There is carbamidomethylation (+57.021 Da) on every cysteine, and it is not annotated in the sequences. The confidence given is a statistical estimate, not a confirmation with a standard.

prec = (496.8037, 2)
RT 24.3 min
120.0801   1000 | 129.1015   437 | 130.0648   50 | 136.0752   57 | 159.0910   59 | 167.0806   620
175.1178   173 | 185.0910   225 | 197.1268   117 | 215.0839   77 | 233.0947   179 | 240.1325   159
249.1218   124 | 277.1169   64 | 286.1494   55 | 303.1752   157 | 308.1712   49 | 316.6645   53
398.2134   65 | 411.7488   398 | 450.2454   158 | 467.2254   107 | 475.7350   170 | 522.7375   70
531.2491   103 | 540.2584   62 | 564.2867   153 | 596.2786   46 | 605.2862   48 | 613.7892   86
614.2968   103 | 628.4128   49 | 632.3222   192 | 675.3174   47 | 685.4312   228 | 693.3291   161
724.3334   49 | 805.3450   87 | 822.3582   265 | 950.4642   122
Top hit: AVHGGVALLR (0.90)
Calculated monoisotopic mass: 991.5927 Da
Precursor error: +0.1 ppm
Matched intensity: 14%
Bonds covered: 4 of 9
Observed mass: 991.593 Da
Residues the ladder does not order: A1-V2, G5-L9
Fragment assignments:
ion	m/z
y1	175.12
b3	308.17
y8++	411.75
y6	628.41
y7	685.43

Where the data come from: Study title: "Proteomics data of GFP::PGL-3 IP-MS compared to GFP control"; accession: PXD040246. This one is from Caenorhabditis elegans. Sample conditions: material: embryos; treatment: heat stress (26 °C); extract: GFP-Trap immunoprecipitation. The enzyme used for digestion was trypsin. Fragmentation: HCD; instrument: Orbitrap Exploris 480.